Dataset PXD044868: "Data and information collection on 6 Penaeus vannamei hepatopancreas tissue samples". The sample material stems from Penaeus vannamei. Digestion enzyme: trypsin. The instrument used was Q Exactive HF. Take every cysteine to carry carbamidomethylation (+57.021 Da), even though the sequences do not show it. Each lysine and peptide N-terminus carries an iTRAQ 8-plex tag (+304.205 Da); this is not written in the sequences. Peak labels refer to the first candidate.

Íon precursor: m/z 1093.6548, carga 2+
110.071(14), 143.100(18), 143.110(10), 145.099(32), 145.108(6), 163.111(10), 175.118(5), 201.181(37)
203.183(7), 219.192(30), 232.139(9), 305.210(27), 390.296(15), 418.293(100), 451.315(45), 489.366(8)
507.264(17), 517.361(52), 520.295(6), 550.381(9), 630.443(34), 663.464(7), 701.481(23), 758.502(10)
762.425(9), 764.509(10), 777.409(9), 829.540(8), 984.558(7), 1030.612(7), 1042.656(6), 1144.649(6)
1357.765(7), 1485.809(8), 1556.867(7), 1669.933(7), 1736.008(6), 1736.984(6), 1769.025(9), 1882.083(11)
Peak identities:
451.315,y1
550.381,y2
663.464,y3
764.509,y4
1030.612,y6
1144.649,y7
1357.765,y10
1485.809,y12
1556.867,y13
1669.933,y14
1769.025,y15
418.293,b1
517.361,b2
630.443,b3
701.481,b4
758.502,b5
829.540,b6
1042.656,b9
762.425,b13 2+
1736.008,b15
390.296,a1
489.366,a2
110.071,H immonium
305.210,intact tag
Putative IDs:
* IVLAGAGGVNHETLVK | very high
Elemental formula: C84[13C]14H168N26[15N]2O27
Explained intensity: 66%
Bonds covered: 12 of 15
Protein's organism: Penaeus vannamei